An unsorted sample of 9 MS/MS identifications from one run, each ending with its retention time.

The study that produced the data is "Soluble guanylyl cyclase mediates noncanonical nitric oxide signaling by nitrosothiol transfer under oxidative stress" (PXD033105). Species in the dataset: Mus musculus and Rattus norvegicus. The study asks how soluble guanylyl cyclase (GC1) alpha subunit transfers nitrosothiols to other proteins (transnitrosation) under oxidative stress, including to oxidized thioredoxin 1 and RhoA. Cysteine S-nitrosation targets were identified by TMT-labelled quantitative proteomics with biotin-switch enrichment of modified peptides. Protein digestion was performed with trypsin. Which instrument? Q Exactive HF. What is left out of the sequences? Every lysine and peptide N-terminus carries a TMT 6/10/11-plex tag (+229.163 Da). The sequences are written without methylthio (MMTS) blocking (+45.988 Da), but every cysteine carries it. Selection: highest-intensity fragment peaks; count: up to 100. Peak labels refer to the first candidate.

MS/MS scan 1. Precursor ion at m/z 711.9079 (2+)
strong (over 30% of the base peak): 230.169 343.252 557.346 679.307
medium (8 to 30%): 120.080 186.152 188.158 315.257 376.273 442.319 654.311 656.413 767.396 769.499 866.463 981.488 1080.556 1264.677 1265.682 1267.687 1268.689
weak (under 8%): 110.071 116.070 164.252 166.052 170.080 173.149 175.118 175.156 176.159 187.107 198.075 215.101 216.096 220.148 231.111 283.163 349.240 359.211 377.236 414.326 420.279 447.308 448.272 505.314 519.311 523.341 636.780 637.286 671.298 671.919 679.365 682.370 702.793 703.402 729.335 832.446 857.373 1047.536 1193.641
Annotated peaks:
376.27,y1
505.31,y2
654.31,y3
767.40,y4
866.46,y5
981.49,y6
1080.56,y7
343.25,b1
442.32,b2
557.35,b3
656.41,b4
769.50,b5
1047.54,b7
637.29,y3-17
315.26,a1
414.33,a2
187.11,int. VD-28
215.10,int. VD
230.17,intact tag
Possible sequences:
1) LVDVICEK (prob. 99%)
RT (min): 168.3

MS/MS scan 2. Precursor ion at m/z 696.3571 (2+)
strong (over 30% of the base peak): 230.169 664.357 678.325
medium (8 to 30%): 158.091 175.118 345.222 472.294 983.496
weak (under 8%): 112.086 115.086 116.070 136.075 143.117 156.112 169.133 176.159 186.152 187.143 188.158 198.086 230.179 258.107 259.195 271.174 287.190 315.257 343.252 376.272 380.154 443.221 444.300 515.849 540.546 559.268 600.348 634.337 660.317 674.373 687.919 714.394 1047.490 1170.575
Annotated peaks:
175.12,y1
345.22,y3
678.33,y6
343.25,b1
472.29,b2
600.35,b3
714.39,b5
1047.49,b8
158.09,y1-17
271.17,y2-17
443.22,y4-17
983.50,b8-64
315.26,a1
444.30,a2
664.36,parent-64^2
258.11,int. EQ
112.09,immonium R-17
230.17,intact tag
Possible sequences:
1) LEQGGM(+15.99)ADGLR (prob. 99%)
RT (min): 87.5

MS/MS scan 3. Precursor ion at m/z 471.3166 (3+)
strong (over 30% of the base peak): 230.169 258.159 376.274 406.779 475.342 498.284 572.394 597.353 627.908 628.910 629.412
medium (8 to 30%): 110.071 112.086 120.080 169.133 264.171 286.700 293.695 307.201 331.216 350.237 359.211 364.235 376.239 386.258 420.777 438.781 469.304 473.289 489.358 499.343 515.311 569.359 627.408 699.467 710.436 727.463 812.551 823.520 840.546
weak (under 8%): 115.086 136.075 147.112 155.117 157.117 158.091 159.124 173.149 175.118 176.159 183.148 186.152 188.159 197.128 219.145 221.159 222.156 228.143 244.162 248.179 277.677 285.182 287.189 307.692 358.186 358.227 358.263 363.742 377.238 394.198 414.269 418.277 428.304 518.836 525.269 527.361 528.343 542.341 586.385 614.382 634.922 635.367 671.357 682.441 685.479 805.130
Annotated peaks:
376.27,y1
475.34,y2
572.39,y3
286.70,y3^2
685.48,y4
359.21,b1
515.31,b2
258.16,b2^2
614.38,b3
307.69,b3^2
727.46,b4
364.24,b4^2
840.55,b5
420.78,b5^2
469.30,b6^2
518.84,b7^2
358.26,y1-18
498.28,b2-17
597.35,b3-17
710.44,b4-17
823.52,b5-17
331.22,a1
586.39,a3
699.47,a4
812.55,a5
169.13,int. PV-28
197.13,int. PV
112.09,immonium R-17
230.17,intact tag
Possible sequences:
1) ERVLIPVK (prob. 99%)
RT (min): 109.3

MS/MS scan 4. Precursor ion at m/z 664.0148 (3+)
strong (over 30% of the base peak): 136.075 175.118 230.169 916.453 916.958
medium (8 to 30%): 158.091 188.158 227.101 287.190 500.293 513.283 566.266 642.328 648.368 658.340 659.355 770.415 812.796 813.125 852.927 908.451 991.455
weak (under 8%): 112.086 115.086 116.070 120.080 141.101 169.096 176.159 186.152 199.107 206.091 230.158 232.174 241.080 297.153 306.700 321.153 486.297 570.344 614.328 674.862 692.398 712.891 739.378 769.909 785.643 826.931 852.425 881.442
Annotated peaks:
175.12,y1
566.27,y4
991.46,y8
674.86,y9^2
739.38,y10^2
852.43,y12^2
287.19,b1
513.28,b3
642.33,b4
500.29,b5^2
648.37,b8^2
712.89,b9^2
769.91,b10^2
826.93,b11^2
908.45,b12^2
158.09,y1-17
321.15,y2-17
614.33,a4
658.34,parent-17^3
141.10,int. PA-28
169.10,int. PA
199.11,int. PE-28
227.10,int. PE
297.15,int. PAQ
112.09,immonium R-17
136.08,immonium Y
230.17,intact tag
770.42,b10^2 M+1
Possible sequences:
1) GPEEKPAQENNYR (prob. 99%)
RT (min): 65.7

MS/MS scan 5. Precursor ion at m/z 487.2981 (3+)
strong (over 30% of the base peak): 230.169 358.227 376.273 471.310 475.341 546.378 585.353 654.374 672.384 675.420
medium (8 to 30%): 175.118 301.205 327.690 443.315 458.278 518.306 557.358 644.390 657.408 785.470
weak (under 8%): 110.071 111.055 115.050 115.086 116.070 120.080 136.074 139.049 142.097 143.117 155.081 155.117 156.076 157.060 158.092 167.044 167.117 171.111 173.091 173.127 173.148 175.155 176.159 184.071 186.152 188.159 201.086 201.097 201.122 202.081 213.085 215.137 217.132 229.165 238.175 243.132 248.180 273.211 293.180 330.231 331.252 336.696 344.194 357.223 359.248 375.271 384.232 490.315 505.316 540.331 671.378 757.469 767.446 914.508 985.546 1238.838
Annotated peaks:
376.27,y1
475.34,y2
238.18,y2^2
546.38,y3
675.42,y4
301.21,b1
358.23,b2
471.31,b3
585.35,b4
672.38,b5
785.47,b6
914.51,b7
985.55,b8
359.25,y1-17
657.41,y4-18
654.37,b5-18
273.21,a1
330.23,a2
443.32,a3
557.36,a4
644.39,a5
757.47,a6
143.12,int. GL-28
171.11,int. GL
173.09,int. EA-28
173.13,int. SL-28
184.07,int. NS-18
201.09,int. EA
201.12,int. SL
202.08,int. NS
215.14,int. LE-28
243.13,int. LE
230.17,intact tag
Possible sequences:
1) AGLNSLEAVK (prob. 99%)
RT (min): 135.2

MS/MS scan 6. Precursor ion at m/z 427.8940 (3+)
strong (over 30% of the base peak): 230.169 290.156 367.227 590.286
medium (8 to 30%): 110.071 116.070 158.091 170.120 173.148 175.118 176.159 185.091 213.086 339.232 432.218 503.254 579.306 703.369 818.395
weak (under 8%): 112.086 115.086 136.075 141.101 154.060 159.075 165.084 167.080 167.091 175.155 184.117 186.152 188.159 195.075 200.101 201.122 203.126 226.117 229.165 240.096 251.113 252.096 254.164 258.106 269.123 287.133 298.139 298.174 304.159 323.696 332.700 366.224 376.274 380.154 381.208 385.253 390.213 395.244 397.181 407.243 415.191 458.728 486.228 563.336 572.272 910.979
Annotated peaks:
175.12,y1
304.16,y2
432.22,y3
503.25,y4
590.29,y5
703.37,y6
818.40,y7
367.23,b1
184.12,b1^2
579.31,b3
290.16,b3^2
390.21,b5^2
158.09,y1-17
287.13,y2-17
415.19,y3-17
486.23,y4-17
572.27,y5-18
381.21,b5-18^2
339.23,a1
159.08,int. SA
185.09,int. PD-28
200.10,int. AQ
201.12,int. IS
213.09,int. PD
240.10,int. QE-18
258.11,int. QE
110.07,immonium H
112.09,immonium R-17
230.17,intact tag
Possible sequences:
1) HPDISAQER (prob. 99%)
RT (min): 44.8

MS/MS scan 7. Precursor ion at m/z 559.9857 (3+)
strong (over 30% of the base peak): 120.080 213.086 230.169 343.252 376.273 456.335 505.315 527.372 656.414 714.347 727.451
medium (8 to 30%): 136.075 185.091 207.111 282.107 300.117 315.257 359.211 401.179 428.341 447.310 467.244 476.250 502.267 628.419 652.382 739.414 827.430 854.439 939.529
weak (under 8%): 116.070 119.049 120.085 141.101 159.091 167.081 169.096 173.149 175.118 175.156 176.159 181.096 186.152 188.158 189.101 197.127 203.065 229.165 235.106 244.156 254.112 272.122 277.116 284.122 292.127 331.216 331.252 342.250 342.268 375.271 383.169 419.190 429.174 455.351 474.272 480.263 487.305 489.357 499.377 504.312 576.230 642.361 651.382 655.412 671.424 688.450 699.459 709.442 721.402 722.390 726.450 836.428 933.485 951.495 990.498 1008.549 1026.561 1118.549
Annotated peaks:
376.27,y1
505.32,y2
652.38,y3
739.41,y4
854.44,y5
951.50,y6
476.25,y6^2
343.25,b1
456.34,b2
527.37,b3
656.41,b4
727.45,b5
939.53,b7
1026.56,b8
487.31,y2-18
244.16,y2-18^2
721.40,y4-18
722.39,y4-17
836.43,y5-18
933.49,y6-18
467.24,y6-18^2
709.44,b5-18
1008.55,b8-18
315.26,a1
428.34,a2
499.38,a3
628.42,a4
699.46,a5
141.10,int. AP-28
169.10,int. AP
185.09,int. PD-28
203.07,int. DS
207.11,int. SF-28
213.09,int. PD
235.11,int. SF
254.11,int. AEA-18
272.12,int. AEA
277.12,int. FE
282.11,int. PDS-18
284.12,int. APD
300.12,int. PDS
576.23,int. PDSFE
120.08,immonium F
230.17,intact tag
Possible sequences:
1) ILAEAPDSFEK (prob. 99%)
RT (min): 160.6

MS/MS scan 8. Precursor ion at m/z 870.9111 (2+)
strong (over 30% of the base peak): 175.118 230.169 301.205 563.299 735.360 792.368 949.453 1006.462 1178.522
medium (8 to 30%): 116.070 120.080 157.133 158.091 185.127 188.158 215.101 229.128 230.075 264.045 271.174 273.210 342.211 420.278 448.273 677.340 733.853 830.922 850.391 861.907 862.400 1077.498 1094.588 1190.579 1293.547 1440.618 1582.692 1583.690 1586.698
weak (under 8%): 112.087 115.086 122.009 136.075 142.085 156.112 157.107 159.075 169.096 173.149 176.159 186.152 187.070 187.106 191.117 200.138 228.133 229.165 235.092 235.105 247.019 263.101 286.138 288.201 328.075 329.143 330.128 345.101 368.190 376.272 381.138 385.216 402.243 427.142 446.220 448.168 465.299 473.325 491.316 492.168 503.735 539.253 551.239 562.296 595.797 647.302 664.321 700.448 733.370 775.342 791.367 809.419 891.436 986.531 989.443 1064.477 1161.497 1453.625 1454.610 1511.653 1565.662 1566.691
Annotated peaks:
175.12,y1
288.20,y2
402.24,y3
551.24,y4
664.32,y5
735.36,y6
850.39,y7
949.45,y8
1064.48,y9
1178.52,y10
1293.55,y11
1440.62,y12
301.21,b1
448.27,b2
563.30,b3
677.34,b4
792.37,b5
891.44,b6
1006.46,b7
1077.50,b8
1190.58,b9
1453.63,b11
1566.69,b12
157.11,y1-18
158.09,y1-17
271.17,y2-17
385.22,y3-17
647.30,y5-17
1161.50,y10-17
775.34,b5-17
989.44,b7-17
273.21,a1
420.28,a2
861.91,parent-18^2
862.40,parent-17^2
157.13,int. AL-28
159.08,int. DA-28
185.13,int. AL
187.07,int. DA
187.11,int. DV-28
200.14,int. NL-28
215.10,int. DV
228.13,int. NL
230.08,int. DN
235.11,int. FD-28
263.10,int. FD
264.05,int. CN
286.14,int. VDA
329.14,int. NDV
330.13,int. DVD
345.10,int. DND
448.17,int. ALCN
492.17,int. FDND
112.09,immonium R-17
120.08,immonium F
230.17,intact tag
Possible sequences:
1) AFDNDVDALCNLR (prob. 99%)
RT (min): 169.7

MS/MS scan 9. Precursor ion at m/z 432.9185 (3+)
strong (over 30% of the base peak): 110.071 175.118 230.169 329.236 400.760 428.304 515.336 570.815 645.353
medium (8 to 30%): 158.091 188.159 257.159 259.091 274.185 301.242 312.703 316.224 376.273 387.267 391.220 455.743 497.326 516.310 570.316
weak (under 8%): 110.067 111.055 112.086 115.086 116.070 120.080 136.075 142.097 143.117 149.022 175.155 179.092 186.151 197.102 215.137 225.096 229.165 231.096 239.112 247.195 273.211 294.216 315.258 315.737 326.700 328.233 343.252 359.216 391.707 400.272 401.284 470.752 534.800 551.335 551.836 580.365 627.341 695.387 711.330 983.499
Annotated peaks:
175.12,y1
274.19,y2
387.27,y3
516.31,y4
645.35,y5
391.71,y6^2
329.24,b1
428.30,b2
515.34,b3
326.70,b4^2
391.22,b5^2
455.74,b6^2
158.09,y1-17
257.16,y2-17
627.34,y5-18
497.33,b3-18
301.24,a1
197.10,int. SH-28
225.10,int. SH
231.10,int. EE-28
259.09,int. EE
110.07,immonium H
112.09,immonium R-17
230.17,intact tag
Possible sequences:
1) VVSHEEIVR (prob. 99%)
RT (min): 66.8